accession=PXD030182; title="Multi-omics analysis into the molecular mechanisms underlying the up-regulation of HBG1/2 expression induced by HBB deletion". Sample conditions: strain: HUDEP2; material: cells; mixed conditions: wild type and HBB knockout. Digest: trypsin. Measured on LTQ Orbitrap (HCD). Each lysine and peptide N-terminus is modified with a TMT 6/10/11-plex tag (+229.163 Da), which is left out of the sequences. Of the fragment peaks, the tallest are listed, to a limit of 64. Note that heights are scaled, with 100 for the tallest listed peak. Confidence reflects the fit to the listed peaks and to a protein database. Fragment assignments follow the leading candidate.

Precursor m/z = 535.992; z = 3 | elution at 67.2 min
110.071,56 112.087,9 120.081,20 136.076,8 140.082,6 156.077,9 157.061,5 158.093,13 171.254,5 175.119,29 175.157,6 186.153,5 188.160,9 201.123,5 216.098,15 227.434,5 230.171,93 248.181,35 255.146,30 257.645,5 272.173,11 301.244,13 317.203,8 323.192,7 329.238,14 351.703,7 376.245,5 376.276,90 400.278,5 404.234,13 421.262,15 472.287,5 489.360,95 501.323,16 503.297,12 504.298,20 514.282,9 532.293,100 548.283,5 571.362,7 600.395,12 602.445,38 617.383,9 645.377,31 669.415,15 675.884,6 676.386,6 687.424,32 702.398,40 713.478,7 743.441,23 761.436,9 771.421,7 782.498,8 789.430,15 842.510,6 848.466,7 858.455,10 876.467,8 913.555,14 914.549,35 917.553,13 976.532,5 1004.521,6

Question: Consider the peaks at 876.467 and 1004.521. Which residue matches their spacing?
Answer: Taking the difference yields 128.054, in agreement with glutamine (Q), residue mass 128.059.

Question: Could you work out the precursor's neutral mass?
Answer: 1604.954 Da, obtained as 3 × (m/z − 1.00728).

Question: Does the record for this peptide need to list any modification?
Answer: No, nothing to report.

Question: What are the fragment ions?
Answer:
376.276: y1 +K
489.360: y2 +L
602.445: y3 +L
317.203: b1 +S
404.234: b2 +S
532.293: b3 +Q
645.377: b4 +I
702.398: b5 +G
789.430: b6 +S
876.467: b7 +S
1004.521: b8 +Q
713.478: y4-NH3
514.282: b3-H2O
771.421: b6-H2O
858.455: b7-H2O
504.298: a3
617.383: a4
761.436: a6
848.466: a7
976.532: a8
216.098: SQ internal
230.171: cleaved tag

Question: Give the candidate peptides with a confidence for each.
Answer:
1) SSQIGSSQLLK, probability 99%
Probably co-isolated: VATVSLPR [z=2] - y1 175.119, y2 272.173, b2 400.278, y4 472.287, b3 501.323, b4 600.395, b5 687.424, y7 743.441